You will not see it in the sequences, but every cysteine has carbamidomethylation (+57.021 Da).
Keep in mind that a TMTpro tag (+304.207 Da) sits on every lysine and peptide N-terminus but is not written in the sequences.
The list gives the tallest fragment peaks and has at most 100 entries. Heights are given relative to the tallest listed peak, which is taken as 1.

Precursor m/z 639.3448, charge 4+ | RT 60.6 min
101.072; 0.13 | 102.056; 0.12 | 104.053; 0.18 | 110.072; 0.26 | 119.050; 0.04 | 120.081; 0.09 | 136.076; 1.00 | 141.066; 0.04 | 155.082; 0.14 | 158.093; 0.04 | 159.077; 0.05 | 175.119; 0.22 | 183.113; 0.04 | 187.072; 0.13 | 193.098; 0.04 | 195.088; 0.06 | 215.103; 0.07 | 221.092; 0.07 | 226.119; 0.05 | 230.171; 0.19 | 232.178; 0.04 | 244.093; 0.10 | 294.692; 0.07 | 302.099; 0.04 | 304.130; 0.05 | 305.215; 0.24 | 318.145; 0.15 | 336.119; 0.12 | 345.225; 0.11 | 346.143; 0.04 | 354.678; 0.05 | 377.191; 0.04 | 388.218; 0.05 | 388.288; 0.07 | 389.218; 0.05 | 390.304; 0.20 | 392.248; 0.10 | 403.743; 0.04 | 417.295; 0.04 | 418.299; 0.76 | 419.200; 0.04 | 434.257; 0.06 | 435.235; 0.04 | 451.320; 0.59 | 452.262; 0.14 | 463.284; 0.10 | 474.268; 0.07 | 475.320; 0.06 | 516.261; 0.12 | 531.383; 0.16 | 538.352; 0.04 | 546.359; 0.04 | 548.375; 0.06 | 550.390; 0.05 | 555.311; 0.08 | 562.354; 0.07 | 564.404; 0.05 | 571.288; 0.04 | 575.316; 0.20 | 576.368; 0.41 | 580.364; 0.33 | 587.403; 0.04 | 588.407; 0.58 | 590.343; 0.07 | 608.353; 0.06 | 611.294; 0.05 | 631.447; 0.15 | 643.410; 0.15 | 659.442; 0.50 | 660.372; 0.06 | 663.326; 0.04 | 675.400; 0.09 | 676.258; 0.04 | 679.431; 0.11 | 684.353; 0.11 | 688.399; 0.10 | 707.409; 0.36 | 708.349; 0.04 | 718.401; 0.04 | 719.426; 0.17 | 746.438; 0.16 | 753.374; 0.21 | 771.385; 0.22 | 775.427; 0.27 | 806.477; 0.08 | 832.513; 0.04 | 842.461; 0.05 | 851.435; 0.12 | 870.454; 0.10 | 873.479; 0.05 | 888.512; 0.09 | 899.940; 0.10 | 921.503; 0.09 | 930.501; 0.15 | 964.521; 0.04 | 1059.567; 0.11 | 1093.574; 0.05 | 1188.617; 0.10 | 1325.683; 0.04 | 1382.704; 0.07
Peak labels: 175.119 = y1 +R | 345.225 = y3 +AV | 474.268 = y4 +E | 575.316 = y5 +T | 688.399 = y6 +L | 873.479 = y8 +GQ | 930.501 = y9 +G | 663.326 = y12(2+) +HEE | 899.940 = y17(2+) | 418.299 = b1 +L | 531.383 = b2 +I | 588.407 = b3 +G | 659.442 = b4 +A | 158.093 = y1-NH3 | 390.304 = a1 | 631.447 = a4 | 226.119 = int. GAP | 244.093 = int. EGG | 318.145 = int. PGY | 571.288 = int. PPGYVG | 611.294 = int. PGYVGH | 101.072 = imm Q | 102.056 = imm E | 110.072 = imm H | 136.076 = imm Y | 305.215 = whole tag
Putative peptide: LIGAPPGYVGHEEGGQLTEAVR
Assignment confidence: 99%
Chemical formula: C107[13C]7H181N29[15N]2O35
Calculated mass: 2553.3512 Da
Share of listed intensity explained: 43%
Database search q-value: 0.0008

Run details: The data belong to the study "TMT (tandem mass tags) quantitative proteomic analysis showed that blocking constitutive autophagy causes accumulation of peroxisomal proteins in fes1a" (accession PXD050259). Source species: Arabidopsis thaliana. Recorded for this sample: material: seedlings; medium: MS solid medium. The protease used was trypsin. Mass spectrometer: Q Exactive HF. Fragmentation method: HCD.